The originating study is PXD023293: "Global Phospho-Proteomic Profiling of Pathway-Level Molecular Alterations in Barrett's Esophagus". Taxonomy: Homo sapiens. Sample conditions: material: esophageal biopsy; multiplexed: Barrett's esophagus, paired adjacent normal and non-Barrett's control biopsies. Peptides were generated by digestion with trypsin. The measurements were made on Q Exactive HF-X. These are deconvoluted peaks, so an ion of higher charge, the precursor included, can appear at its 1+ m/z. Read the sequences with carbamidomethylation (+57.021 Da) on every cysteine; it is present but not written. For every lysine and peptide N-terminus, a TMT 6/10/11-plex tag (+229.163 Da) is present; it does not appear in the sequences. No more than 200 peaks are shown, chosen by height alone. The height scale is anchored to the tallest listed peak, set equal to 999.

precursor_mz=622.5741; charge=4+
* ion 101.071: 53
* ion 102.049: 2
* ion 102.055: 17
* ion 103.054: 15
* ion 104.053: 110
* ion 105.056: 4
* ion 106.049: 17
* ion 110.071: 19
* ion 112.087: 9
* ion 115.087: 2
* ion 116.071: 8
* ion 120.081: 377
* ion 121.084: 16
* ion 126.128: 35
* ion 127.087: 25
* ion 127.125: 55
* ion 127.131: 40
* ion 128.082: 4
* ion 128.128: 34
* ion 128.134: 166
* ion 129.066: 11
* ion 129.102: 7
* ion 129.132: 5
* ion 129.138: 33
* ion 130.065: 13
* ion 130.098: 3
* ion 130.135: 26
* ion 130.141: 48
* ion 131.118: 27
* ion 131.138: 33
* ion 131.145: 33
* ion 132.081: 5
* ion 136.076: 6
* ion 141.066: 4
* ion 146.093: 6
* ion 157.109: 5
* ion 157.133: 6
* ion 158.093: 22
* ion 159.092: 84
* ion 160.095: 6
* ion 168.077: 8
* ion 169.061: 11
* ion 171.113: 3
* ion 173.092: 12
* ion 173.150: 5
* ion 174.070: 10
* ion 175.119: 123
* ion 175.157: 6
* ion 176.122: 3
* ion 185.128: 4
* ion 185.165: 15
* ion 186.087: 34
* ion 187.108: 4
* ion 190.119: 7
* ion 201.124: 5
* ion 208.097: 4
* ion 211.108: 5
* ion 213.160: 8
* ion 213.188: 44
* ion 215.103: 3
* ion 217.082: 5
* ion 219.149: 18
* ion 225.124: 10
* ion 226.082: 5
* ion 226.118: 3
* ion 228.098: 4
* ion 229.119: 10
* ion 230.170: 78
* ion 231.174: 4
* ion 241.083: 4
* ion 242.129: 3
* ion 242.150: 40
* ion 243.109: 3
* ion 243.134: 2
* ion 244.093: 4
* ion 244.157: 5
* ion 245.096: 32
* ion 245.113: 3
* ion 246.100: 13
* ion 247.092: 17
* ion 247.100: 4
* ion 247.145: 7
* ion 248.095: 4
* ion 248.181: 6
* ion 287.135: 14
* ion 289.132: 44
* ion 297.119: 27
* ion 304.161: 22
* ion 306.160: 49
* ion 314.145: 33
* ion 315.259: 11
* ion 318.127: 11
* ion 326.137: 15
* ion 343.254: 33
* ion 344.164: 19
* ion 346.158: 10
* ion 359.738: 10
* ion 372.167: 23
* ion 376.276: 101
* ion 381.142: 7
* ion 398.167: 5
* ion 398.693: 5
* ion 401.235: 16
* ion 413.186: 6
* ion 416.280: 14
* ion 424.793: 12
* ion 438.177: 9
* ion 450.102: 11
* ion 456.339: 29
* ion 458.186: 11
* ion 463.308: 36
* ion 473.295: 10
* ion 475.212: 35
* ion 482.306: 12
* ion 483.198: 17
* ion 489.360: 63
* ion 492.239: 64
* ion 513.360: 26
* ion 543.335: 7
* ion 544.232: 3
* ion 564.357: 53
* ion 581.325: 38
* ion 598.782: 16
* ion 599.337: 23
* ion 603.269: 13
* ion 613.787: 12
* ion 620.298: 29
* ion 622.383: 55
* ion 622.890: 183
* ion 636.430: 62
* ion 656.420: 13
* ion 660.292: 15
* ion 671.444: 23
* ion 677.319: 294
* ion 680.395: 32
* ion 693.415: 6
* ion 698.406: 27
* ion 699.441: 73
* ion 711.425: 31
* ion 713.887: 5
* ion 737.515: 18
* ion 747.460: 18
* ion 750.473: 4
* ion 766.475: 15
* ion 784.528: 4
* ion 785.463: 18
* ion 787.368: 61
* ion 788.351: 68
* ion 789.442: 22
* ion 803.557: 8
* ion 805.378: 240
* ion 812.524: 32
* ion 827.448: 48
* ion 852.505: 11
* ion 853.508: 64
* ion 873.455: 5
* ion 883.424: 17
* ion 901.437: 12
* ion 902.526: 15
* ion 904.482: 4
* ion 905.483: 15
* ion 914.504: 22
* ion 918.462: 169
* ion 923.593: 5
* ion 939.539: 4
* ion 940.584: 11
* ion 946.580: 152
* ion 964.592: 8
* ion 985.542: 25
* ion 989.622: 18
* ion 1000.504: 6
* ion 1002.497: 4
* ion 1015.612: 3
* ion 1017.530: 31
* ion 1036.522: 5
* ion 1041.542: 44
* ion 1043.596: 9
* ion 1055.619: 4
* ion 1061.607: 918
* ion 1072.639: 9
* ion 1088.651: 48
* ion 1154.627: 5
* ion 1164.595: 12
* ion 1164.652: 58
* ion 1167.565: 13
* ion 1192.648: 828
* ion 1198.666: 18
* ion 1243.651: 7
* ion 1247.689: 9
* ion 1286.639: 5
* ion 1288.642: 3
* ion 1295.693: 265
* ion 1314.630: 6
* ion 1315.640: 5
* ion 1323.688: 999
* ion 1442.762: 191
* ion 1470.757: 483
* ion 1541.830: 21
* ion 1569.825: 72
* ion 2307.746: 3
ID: MKIDDMMFVLQGQWMR
Certainty: 99%
Elemental formula: C105[13C]8H181N25[15N]2O27S4
Share of listed intensity explained: 75%
Cleavages seen: 14 of 15
Order not fixed by the main ion series: M1-K2
Peak labels:
175.119: y1 +R
306.160: y2 +M
492.239: y3 +W
620.298: y4 +Q
677.319: y5 +G
805.378: y6 +Q
918.462: y7 +L
1017.530: y8 +V
1164.595: y9 +F
359.738: b2++ +MK
416.280: b3++ +I
946.580: b4 +D
1061.607: b5 +D
1192.648: b6 +M
1323.688: b7 +M
1470.757: b8 +F
1569.825: b9 +V
157.109: y1-H2O
158.093: y1-NH3
289.132: y2-NH3
475.212: y3-NH3
603.269: y4-NH3
660.292: y5-NH3
788.351: y6-NH3
901.437: y7-NH3
1000.504: y8-NH3
1043.596: b5-H2O
803.557: a3
1164.652: a6
1295.693: a7
1442.762: a8
1541.830: a9
185.165: internal VL-CO
186.087: internal QG
201.124: internal ID-CO
213.160: internal VL
219.149: internal FV-CO
229.119: internal ID
242.150: internal LQ
247.145: internal FV
314.145: internal QGQ
318.127: internal WM
372.167: internal GQW
101.071: Imm-Q
104.053: Imm-M
112.087: Imm-R-NH3
120.081: Imm-F
159.092: Imm-W
230.170: whole tag
126.128: reporter ion
127.125: reporter ion
127.131: reporter ion
128.128: reporter ion
128.134: reporter ion
129.132: reporter ion
129.138: reporter ion
130.135: reporter ion
130.141: reporter ion
131.138: reporter ion
131.145: reporter ion
105.056: Imm-M isotope
121.084: Imm-F isotope
160.095: Imm-W isotope
176.122: y1 isotope
231.174: whole tag isotope